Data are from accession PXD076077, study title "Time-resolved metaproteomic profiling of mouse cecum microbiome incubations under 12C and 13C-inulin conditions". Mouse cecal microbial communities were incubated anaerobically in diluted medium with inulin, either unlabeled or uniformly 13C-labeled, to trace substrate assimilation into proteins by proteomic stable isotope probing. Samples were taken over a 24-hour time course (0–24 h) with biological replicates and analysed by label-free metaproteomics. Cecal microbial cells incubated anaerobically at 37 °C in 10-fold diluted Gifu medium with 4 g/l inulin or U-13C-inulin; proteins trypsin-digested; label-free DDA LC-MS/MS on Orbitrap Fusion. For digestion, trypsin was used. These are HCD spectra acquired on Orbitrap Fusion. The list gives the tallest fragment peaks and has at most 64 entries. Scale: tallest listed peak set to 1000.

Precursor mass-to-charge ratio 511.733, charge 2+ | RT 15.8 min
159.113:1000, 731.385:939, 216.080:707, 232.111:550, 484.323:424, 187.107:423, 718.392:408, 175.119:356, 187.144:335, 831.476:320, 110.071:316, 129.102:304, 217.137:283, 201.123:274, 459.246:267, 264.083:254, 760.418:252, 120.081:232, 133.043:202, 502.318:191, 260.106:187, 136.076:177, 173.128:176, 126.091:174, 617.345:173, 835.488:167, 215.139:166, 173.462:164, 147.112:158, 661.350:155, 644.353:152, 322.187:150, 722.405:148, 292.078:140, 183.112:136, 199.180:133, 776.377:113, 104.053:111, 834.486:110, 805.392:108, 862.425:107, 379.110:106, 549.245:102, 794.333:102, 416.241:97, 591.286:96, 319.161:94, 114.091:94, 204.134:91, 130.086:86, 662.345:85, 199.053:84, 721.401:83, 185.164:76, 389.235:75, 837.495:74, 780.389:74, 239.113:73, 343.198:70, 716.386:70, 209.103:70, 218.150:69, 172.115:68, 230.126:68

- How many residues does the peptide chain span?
  Length: 8 residues.

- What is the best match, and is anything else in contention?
  C(+57.02)MSC(+57.02)PIVR
Confidence in the match: 0.99

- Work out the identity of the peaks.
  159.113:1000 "?", 731.385:939 "y6", 216.080:707 "?", 232.111:550 "?", 484.323:424 "y4", 187.107:423 "?", 718.392:408 "?", 175.119:356 "y1", 187.144:335 "?", 831.476:320 "?", 110.071:316 "?", 129.102:304 "?", 217.137:283 "?", 201.123:274 "?", 459.246:267 "?", 264.083:254 "a2", 760.418:252 "?", 120.081:232 "?", 133.043:202 "a1", 502.318:191 "?", 260.106:187 "?", 136.076:177 "?", 173.128:176 "?", 126.091:174 "?", 617.345:173 "?", 835.488:167 "?", 215.139:166 "?", 173.462:164 "?", 147.112:158 "?", 661.350:155 "?", 644.353:152 "y5", 322.187:150 "?", 722.405:148 "?", 292.078:140 "b2", 183.112:136 "?", 199.180:133 "?", 776.377:113 "?", 104.053:111 "Imm-M", 834.486:110 "?", 805.392:108 "?", 862.425:107 "y7", 379.110:106 "b3", 549.245:102 "?", 794.333:102 "?", 416.241:97 "?", 591.286:96 "?", 319.161:94 "?", 114.091:94 "?", 204.134:91 "?", 130.086:86 "?", 662.345:85 "?", 199.053:84 "?", 721.401:83 "?", 185.164:76 "?", 389.235:75 "?", 837.495:74 "?", 780.389:74 "?", 239.113:73 "?", 343.198:70 "?", 716.386:70 "?", 209.103:70 "?", 218.150:69 "?", 172.115:68 "?", 230.126:68 "?"

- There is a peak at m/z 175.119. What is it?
  m/z: 175.119 | Ion: y1 | Description: the last residue (R), charge 1+